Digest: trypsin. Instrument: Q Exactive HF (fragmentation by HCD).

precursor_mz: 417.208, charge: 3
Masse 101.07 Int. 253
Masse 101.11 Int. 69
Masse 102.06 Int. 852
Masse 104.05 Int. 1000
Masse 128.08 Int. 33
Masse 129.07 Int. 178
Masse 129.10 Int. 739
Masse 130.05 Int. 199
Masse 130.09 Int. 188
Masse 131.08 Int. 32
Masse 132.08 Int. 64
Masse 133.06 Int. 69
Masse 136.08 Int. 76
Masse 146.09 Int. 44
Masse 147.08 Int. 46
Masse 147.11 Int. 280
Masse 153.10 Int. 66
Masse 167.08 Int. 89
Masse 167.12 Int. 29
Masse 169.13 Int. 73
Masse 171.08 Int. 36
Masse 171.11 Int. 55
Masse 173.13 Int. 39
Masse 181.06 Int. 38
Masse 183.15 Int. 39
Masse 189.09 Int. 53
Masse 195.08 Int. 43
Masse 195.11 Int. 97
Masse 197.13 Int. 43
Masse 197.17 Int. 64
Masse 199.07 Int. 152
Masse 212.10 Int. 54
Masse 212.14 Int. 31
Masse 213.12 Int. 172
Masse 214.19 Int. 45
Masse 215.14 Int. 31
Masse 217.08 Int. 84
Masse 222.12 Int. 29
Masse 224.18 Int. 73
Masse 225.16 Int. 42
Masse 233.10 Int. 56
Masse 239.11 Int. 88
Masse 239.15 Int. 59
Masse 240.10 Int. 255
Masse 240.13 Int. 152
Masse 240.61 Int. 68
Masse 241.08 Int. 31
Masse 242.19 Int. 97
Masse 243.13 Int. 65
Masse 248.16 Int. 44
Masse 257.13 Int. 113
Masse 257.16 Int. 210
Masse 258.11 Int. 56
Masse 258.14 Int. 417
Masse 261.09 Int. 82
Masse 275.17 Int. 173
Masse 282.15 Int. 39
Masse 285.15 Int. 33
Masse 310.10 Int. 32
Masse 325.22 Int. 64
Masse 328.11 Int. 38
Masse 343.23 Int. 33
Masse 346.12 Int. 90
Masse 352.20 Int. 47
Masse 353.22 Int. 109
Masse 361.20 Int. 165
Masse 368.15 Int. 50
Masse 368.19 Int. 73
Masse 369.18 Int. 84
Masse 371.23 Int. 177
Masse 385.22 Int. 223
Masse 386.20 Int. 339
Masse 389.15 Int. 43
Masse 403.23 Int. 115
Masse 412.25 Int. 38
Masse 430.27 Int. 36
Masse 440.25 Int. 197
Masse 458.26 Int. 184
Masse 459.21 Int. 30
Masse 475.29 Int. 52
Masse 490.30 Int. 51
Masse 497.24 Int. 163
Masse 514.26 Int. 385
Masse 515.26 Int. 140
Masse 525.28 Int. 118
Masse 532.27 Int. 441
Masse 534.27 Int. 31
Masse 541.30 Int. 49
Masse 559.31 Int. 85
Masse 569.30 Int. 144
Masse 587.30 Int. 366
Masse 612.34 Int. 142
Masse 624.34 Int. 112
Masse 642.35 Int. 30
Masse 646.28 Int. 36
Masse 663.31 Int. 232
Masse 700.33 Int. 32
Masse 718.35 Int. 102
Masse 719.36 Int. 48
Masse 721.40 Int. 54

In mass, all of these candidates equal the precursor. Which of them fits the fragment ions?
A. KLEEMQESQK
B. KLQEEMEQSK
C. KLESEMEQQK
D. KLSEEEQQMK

KLESEMEQQK (C).

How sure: 0.99
Explained peaks:
* 147.11 = y1
* 275.17 = y2
* 403.23 = y3
* 532.27 = y4
* 663.31 = y5
* 242.19 = b2
* 371.23 = b3
* 458.26 = b4
* 587.30 = b5
* 718.35 = b6
* 129.10 = y1-H2O
* 130.09 = y1-NH3
* 257.16 = y2-H2O
* 258.14 = y2-NH3
* 385.22 = y3-H2O
* 386.20 = y3-NH3
* 514.26 = y4-H2O
* 646.28 = y5-NH3
* 224.18 = b2-H2O
* 225.16 = b2-NH3
* 353.22 = b3-H2O
* 440.25 = b4-H2O
* 569.30 = b5-H2O
* 285.15 = b5-H2O²⁺
* 700.33 = b6-H2O
* 101.11 = a1
* 214.19 = a2
* 343.23 = a3
* 430.27 = a4
* 559.31 = a5
* 189.09 = ES-CO internal
* 199.07 = ES-H2O internal
* 215.14 = LE-CO internal
* 217.08 = ES internal
* 233.10 = EM-CO internal
* 240.10 = EQ-H2O internal
* 243.13 = LE internal
* 257.13 = QQ internal
* 258.11 = EQ internal
* 261.09 = EM internal
* 328.11 = ESE-H2O internal
* 346.12 = ESE internal
* 389.15 = MEQ internal
* 459.21 = LESE internal
* 101.07 = Imm-Q
* 102.06 = Imm-E
* 104.05 = Imm-M